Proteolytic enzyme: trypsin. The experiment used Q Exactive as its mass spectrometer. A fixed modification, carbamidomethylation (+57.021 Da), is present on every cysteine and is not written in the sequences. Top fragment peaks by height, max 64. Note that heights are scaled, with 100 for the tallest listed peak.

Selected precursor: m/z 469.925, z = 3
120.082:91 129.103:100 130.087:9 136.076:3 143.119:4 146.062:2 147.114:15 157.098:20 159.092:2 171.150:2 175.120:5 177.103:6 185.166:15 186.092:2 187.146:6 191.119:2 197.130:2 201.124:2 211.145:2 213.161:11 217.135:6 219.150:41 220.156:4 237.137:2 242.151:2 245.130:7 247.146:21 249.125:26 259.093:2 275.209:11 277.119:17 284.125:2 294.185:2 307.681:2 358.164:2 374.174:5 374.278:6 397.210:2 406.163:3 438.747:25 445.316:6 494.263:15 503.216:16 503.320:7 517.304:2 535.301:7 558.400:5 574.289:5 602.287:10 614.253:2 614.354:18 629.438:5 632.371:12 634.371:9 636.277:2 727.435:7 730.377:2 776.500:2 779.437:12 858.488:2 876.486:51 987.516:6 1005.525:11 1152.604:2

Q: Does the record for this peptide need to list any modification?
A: No, none.

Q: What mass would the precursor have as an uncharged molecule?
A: 1406.753 Da [(m/z − 1.00728) × 3].

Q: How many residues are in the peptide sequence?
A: 12 residues long.

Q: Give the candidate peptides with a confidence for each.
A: GVVFEPFEEVKK 0.99

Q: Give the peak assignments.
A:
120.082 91 imm. F
129.103 100 a2
130.087 9 y1-NH3
136.076 3 unknown
143.119 4 unknown
146.062 2 unknown
147.114 15 y1
157.098 20 b2
159.092 2 unknown
171.150 2 unknown
175.120 5 unknown
177.103 6 unknown
185.166 15 unknown
186.092 2 unknown
187.146 6 unknown
191.119 2 unknown
197.130 2 unknown
201.124 2 unknown
211.145 2 unknown
213.161 11 unknown
217.135 6 internal PF-CO
219.150 41 internal VF-CO
220.156 4 internal VF-CO+i
237.137 2 unknown
242.151 2 unknown
245.130 7 internal PF
247.146 21 internal VF
249.125 26 internal FE-CO
259.093 2 internal EE
275.209 11 y2
277.119 17 internal FE
284.125 2 unknown
294.185 2 unknown
307.681 2 y5-H2O^2
358.164 2 internal EEV
374.174 5 internal FEP
374.278 6 y3
397.210 2 unknown
406.163 3 internal FEE
438.747 25 y7^2
445.316 6 unknown
494.263 15 y8-H2O^2
503.216 16 internal EPFE
503.320 7 y4
517.304 2 unknown
535.301 7 unknown
558.400 5 unknown
574.289 5 unknown
602.287 10 internal PFEEV
614.253 2 unknown
614.354 18 y5-H2O
629.438 5 unknown
632.371 12 y5
634.371 9 unknown
636.277 2 unknown
727.435 7 unknown
730.377 2 internal PFEEVK
776.500 2 unknown
779.437 12 y6
858.488 2 y7-H2O
876.486 51 y7
987.516 6 y8-H2O
1005.525 11 y8
1152.604 2 y9

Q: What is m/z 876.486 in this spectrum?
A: m/z 876.486 is assigned as y7, that is, the last 7 residues (PFEEVKK), charge 1+.

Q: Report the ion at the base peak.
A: The signal at m/z 129.103 is annotated a2: the first 2 residues (GV), charge 1+, minus CO.